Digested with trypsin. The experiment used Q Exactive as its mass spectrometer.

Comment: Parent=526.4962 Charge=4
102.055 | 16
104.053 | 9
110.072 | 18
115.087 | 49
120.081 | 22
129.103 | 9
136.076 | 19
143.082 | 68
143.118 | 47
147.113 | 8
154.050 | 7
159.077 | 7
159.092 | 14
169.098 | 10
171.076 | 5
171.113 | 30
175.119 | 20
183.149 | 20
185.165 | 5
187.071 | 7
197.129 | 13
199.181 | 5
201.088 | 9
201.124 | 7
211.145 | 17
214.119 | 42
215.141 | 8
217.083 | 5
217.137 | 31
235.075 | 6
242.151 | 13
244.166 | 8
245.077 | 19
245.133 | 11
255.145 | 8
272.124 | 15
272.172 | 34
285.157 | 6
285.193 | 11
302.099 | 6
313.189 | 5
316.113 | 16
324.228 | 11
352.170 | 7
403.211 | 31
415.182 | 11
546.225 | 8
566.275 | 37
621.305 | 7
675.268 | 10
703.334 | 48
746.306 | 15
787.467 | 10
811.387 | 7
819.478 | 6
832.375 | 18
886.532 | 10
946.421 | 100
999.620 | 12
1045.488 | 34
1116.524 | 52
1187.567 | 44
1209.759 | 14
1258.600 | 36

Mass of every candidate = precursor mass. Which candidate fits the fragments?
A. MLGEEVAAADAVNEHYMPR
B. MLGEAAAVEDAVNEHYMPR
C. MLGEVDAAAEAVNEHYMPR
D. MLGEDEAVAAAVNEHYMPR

It's D: MLGEDEAVAAAVNEHYMPR. b and y ions matched in the spectrum: 11 for A, 11 for B, 11 for C and 16 for D.

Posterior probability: 0.99
Peaks accounted for:
  102.06 Imm-E
  104.05 Imm-M
  110.07 Imm-H
  115.09 internal-AA-CO
  136.08 Imm-Y
  143.08 internal-AA
  143.12 internal-LG-CO
  159.08 internal-GE-CO
  171.11 internal-LG
  175.12 y1
  187.07 internal-GE
  201.09 internal-EA
  214.12 internal-VN
  217.08 internal-ED-CO
  217.14 a2
  242.15 internal-AVA
  245.08 internal-ED
  245.13 b2
  255.15 y2-NH3
  272.17 y2
  285.16 internal-AVN
  302.10 internal-GED
  313.19 internal-AVAA
  316.11 internal-DEA
  352.17 y5^2
  403.21 y3
  415.18 internal-LGED
  546.23 b5
  566.28 y4
  675.27 b6
  703.33 y5
  746.31 b7
  832.38 y6
  946.42 y7
  1045.49 y8
  1116.52 y9
  1187.57 y10
  1258.60 y11